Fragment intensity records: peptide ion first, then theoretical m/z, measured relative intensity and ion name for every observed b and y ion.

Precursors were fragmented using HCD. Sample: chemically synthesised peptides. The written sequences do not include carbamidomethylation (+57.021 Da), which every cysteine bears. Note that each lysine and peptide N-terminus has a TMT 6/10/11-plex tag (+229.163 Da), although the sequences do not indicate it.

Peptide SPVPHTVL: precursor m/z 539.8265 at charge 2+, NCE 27
[132.102, 1] y1
[231.170, 2] y2
[317.202, 2] b1
[332.218, 2] y3
[374.221, 44] b5^2
[424.745, 100] b6^2
[469.277, 2] y4
[474.279, 41] b7^2
[513.323, 45] b3
[566.330, 15] y5
[610.376, 2] b4
[747.435, 12] b5

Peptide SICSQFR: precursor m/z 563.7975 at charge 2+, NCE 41
[175.119, 100] y1
[317.202, 30] b1
[322.187, 9] y2
[430.286, 37] b2
[450.246, 5] y3
[537.278, 8] y4
[590.317, 37] b3
[677.349, 20] b4
[697.309, 13] y5
[805.408, 19] b5
[810.393, 12] y6

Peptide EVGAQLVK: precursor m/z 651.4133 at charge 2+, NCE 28
[359.213, 97] b1
[376.276, 100] y1
[458.281, 77] b2
[475.344, 47] y2
[515.303, 24] b3
[586.340, 43] b4
[588.428, 31] y3
[714.398, 45] b5
[716.487, 36] y4
[787.524, 15] y5
[827.482, 38] b6
[844.545, 68] y6
[926.551, 48] b7
[943.614, 50] y7

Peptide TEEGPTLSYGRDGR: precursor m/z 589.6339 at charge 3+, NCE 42
[175.119, 14] y1
[232.140, 100] y2
[252.138, 1] y4^2
[280.649, 2] y5^2
[331.218, 11] b1
[347.167, 10] y3
[362.180, 4] y6^2
[405.696, 4] y7^2
[460.260, 26] b2
[462.238, 4] y8^2
[560.290, 3] y5
[589.303, 32] b3
[589.799, 14] y11^2
[646.325, 64] b4
[710.867, 3] b11^2
[718.842, 4] y13^2
[723.353, 3] y6
[743.377, 2] b5
[768.381, 13] b12^2
[796.891, 4] b13^2
[810.385, 4] y7
[844.425, 14] b6
[923.469, 1] y8
[957.509, 2] b7
[1044.541, 2] b8
[1178.591, 1] y11
[1307.634, 1] y12

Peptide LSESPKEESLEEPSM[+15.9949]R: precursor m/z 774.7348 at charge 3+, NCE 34
[175.119, 48] y1
[322.154, 2] y2
[343.254, 48] b1
[430.286, 15] b2
[506.239, 45] y4
[550.839, 23] b6^2
[559.329, 34] b3
[615.361, 33] b7^2
[635.282, 12] y5
[646.361, 22] b4
[679.882, 48] b8^2
[723.398, 35] b9^2
[743.414, 19] b5
[764.324, 3] y6
[779.940, 33] b10^2
[838.922, 6] y12^2
[844.461, 65] b11^2
[882.438, 6] y13^2
[908.983, 100] b12^2
[946.959, 1] y14^2
[957.509, 2] b13^2
[964.440, 3] y8
[990.475, 6] y15^2
[1001.025, 9] b14^2
[1074.543, 3] b15^2
[1093.483, 2] y9

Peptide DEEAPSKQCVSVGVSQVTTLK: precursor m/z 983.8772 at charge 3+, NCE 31
[345.197, 25] b1
[376.276, 100] y1
[474.240, 19] b2
[489.360, 25] y2
[590.407, 27] y3
[603.282, 31] b3
[608.335, 10] b7^2
[674.319, 35] b4
[691.455, 72] y4
[752.379, 40] b9^2
[790.524, 30] y5
[801.914, 53] b10^2
[845.430, 56] b11^2
[894.964, 65] b12^2
[923.474, 64] b13^2
[973.009, 55] b14^2
[1005.614, 61] y7
[1016.525, 25] b15^2
[1080.554, 45] b16^2
[1104.683, 15] y8
[1130.088, 33] b17^2
[1138.656, 44] y17^2
[1161.704, 52] y9
[1174.175, 20] y18^2
[1180.612, 19] b18^2
[1287.678, 23] b20^2
[1347.804, 25] y11

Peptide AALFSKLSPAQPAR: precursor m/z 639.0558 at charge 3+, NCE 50
[175.119, 76] y1
[246.156, 4] y2
[301.207, 78] b1
[343.209, 32] y3
[372.244, 100] b2
[471.267, 6] y4
[485.328, 75] b3
[538.847, 41] b6^2
[542.305, 5] y5
[595.389, 9] b7^2
[632.397, 39] b4
[638.905, 14] b8^2
[639.357, 28] y6
[687.431, 2] b9^2
[719.429, 16] b5
[726.389, 18] y7
[839.473, 11] y8
[1076.687, 4] b6
[1283.763, 3] y10

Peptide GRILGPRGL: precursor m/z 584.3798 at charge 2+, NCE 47
[132.102, 49] y1
[189.123, 31] y2
[287.192, 40] b1
[335.234, 11] b4^2
[345.224, 14] y3
[363.745, 26] b5^2
[412.271, 23] b6^2
[442.277, 46] y4
[443.293, 94] b2
[490.322, 40] b7^2
[499.299, 100] y5
[556.377, 17] b3
[612.383, 89] y6
[669.461, 17] b4
[725.467, 46] y7
[726.482, 43] b5
[823.535, 43] b6

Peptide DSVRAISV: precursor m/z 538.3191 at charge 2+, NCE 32
[118.086, 14] y1
[205.118, 100] y2
[344.203, 85] b4^2
[345.197, 50] b1
[379.722, 39] b5^2
[432.229, 21] b2
[436.264, 72] b6^2
[479.780, 81] b7^2
[531.298, 36] b3
[644.409, 11] y6
[731.441, 78] y7

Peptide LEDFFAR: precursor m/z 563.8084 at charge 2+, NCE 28
[175.119, 100] y1
[246.156, 6] y2
[343.254, 18] b1
[393.224, 1] y3
[472.297, 13] b2
[540.293, 78] y4
[587.324, 69] b3
[655.320, 5] y5
[734.392, 14] b4
[784.362, 5] y6
[881.461, 2] b5

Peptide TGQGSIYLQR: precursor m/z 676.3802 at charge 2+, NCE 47
[175.119, 100] y1
[303.178, 17] y2
[331.218, 24] b1
[388.239, 16] b2
[416.262, 8] y3
[516.298, 18] b3
[573.319, 27] b4
[579.325, 7] y4
[660.351, 63] b5
[692.409, 2] y5
[773.435, 20] b6
[779.441, 1] y6
[836.462, 4] y7
[936.499, 5] b7
[1021.543, 3] y9

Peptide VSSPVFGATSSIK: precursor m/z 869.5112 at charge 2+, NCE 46
[329.239, 100] b1
[376.276, 74] y1
[416.271, 94] b2
[489.360, 19] y2
[503.303, 74] b3
[576.392, 18] y3
[600.355, 7] b4
[663.424, 16] y4
[699.424, 33] b5
[764.472, 9] y5
[835.509, 4] y6
[846.492, 11] b6
[892.530, 8] y7
[903.514, 13] b7
[974.551, 6] b8
[1039.599, 6] y8
[1075.599, 2] b9
[1235.720, 2] y10